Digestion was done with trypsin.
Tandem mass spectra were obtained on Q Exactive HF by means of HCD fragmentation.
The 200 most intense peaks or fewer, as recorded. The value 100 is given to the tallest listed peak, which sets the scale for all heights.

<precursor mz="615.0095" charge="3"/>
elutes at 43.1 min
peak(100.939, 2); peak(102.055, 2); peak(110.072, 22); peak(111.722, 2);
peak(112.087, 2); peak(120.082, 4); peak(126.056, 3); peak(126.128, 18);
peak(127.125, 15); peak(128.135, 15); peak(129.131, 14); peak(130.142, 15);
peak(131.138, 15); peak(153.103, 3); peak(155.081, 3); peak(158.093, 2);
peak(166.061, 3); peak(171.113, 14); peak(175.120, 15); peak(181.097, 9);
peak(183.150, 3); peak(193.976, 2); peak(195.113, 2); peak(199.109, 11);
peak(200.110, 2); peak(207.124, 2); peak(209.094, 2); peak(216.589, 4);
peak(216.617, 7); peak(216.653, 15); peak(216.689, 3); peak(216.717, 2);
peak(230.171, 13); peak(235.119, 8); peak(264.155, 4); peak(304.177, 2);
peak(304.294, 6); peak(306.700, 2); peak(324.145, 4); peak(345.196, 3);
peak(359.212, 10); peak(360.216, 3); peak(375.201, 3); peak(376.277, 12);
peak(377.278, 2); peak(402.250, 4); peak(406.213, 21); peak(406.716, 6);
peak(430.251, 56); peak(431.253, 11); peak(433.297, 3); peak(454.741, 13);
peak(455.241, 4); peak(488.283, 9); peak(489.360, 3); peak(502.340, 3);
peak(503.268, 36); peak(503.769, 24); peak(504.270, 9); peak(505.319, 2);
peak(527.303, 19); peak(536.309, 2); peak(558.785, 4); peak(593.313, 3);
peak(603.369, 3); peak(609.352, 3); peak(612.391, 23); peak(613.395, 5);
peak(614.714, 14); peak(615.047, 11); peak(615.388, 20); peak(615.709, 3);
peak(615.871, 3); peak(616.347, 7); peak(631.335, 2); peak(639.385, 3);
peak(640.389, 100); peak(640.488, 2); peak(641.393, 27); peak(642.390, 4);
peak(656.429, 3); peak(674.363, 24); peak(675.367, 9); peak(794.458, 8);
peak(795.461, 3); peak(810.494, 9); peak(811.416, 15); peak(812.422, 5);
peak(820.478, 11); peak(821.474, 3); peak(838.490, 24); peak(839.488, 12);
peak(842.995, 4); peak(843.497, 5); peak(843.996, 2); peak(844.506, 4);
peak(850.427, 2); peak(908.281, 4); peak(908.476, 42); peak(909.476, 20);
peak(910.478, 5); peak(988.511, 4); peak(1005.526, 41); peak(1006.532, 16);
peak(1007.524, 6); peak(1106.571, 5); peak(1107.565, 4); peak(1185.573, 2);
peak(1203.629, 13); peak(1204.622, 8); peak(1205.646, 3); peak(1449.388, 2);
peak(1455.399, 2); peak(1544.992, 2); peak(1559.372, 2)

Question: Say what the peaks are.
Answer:
immonium E	102.055
immonium H	110.072
immonium R-NH3	112.087
reporter	126.128
reporter	127.125
reporter	128.135
reporter	129.131
reporter	130.142
reporter	131.138
y1-NH3	158.093
int PT-CO	171.113
y1	175.120
int PT-H2O	181.097
int PP	195.113
int PT	199.109
int PT iso1	200.110
int PH-CO	207.124
whole tag	230.171
int PH	235.119
int HW	324.145
b1	359.212
b1 iso1	360.216
y3	375.201
y6++	406.213
y6++ iso1	406.716
b2	430.251
b2 iso1	431.253
y7++	454.741
y7++ iso1	455.241
y4	488.283
y8++	503.268
y8++ iso1	503.769
y8++ iso2	504.270
b3	527.303
y10-H2O++	593.313
a4	612.391
a4 iso1	613.395
int PPHWL	631.335
b4	640.389
b4 iso1	641.393
y5	674.363
y5 iso1	675.367
a6	810.494
y6	811.416
y6 iso1	812.422
b6-H2O	820.478
b6	838.490
b6 iso1	839.488
y7	908.476
y7 iso1	909.476
y7 iso2	910.478
y8	1005.526
y8 iso1	1006.532
y9	1106.571
y9 iso1	1107.565
y10	1203.629
y10 iso1	1204.622

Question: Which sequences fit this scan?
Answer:
#1 [TMT6plex]-EAPIPTPPHWLAER (prob. 0.99)

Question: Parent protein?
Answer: Threonine--tRNA ligase, mitochondrial (Tars2, Q68FW7), residues 27 to 40.